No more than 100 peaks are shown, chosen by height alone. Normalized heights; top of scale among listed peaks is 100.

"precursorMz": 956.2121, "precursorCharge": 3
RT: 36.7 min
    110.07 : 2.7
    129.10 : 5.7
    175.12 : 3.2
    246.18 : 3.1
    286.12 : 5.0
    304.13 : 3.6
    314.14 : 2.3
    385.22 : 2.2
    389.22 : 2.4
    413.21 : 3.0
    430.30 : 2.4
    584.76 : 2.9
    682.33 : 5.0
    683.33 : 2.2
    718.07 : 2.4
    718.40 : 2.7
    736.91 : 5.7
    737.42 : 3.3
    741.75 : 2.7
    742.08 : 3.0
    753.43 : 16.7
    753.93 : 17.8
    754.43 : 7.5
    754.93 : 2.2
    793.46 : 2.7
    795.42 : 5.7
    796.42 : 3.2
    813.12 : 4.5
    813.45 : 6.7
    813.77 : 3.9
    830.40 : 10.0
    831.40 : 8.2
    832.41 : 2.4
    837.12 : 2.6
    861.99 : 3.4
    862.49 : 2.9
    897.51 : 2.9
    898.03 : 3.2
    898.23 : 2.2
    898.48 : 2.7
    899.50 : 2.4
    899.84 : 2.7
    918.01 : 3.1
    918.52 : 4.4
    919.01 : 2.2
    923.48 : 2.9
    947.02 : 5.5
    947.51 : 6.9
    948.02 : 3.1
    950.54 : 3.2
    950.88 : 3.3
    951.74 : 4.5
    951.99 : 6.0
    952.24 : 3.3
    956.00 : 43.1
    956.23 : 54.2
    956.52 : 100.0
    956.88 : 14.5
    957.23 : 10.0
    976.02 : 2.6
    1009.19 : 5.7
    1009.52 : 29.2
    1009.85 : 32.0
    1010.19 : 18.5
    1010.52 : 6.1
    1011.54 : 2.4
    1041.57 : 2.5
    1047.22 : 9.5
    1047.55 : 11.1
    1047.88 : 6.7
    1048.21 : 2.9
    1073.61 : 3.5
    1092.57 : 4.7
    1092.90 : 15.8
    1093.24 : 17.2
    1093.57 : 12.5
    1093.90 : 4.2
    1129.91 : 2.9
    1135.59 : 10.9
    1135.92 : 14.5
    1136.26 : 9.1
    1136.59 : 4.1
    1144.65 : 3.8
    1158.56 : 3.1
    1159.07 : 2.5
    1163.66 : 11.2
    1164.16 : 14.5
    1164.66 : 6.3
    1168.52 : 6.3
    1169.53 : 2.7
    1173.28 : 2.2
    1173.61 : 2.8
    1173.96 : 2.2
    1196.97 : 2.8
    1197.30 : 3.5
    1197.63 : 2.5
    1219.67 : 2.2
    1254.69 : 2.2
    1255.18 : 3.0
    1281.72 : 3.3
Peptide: AVNGAKPGSIILVHDIHASTVAAVDAIVK - 99%
Modifications: none | Monoisotopic mass: 2865.6076 Da | Mass error: +2.4 ppm | Intensity explained: 13% | Backbone bonds with an ion: 10 of 28 | Precursor neutral mass: 2865.614 Da
Peaks accounted for:
- y_2 +VK, 246.18
- y_4 +AI, 430.30
- y_11, 1073.61
- y_12 +A, 1144.65
- y_13 +H, 1281.72
- y_23++, 1163.66
- y_27+++, 899.50
- b_5, 413.21
- b_15++, 736.91
- b_16++ +I, 793.46
- b_17++ +H, 861.99
- b_18++ +A, 897.51
- b_26++, 1254.69
- y_1-H2O, 129.10
- y_8-NH3++, 385.22
- prec-NH3+++, 950.54
- imm H, 110.07
- b_15++ iso1, 737.42
- b_17++ iso1, 862.49
- y_27+++ iso1, 899.84
- prec-NH3+++ iso1, 950.88
- y_23++ iso1, 1164.16
- y_23++ iso2, 1164.66

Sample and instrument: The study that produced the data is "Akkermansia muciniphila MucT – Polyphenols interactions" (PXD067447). Organism(s): Akkermansia muciniphila ATCC BAA-835. Experimental condition: strain: MucT (ATCC BAA-835); material: cells; medium: basal medium; treatment: vehicle control; time: 12 h. enzyme=trypsin. Tandem mass spectra were obtained on Orbitrap Exploris 480 by means of HCD fragmentation.